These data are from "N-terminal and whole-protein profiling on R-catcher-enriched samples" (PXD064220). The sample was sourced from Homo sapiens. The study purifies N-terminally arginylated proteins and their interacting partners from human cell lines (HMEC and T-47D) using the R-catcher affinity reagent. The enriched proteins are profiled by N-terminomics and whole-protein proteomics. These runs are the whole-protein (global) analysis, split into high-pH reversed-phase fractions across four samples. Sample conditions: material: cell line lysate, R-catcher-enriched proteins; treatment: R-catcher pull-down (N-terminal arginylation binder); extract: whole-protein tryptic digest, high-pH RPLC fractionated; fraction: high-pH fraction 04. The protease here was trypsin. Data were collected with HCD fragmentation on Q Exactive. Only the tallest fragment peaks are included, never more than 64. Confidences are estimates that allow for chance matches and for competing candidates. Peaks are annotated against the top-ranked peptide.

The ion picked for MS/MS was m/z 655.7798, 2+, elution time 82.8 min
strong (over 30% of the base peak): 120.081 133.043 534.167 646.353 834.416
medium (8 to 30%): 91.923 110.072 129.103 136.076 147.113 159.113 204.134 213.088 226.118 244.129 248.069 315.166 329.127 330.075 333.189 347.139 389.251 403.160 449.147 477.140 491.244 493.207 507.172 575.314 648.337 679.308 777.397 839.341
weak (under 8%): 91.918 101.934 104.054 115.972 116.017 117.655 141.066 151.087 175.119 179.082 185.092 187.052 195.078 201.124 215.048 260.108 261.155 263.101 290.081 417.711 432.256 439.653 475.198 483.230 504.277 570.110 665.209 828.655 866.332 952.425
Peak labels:
120.081	imm(F)
534.167	b5
646.353	y6
834.416	y8
477.140	b4
129.103	y1-H2O
389.251	y3
575.314	y5
491.244	y9++
147.113	y1
449.147	a4
315.166	y6-NH3++
777.397	y7
244.129	y2-NH3
330.075	b3
116.017	a1
665.209	b6
260.108	GMA internal
261.155	y2
504.277	y4
417.711	y8++
187.052	a2
104.054	imm(M)
215.048	b2
263.101	DF internal
Call: C[Pyro-carbamidomethyl]ADFGMAADKNK (75%)
Measured neutral mass: 1309.545 Da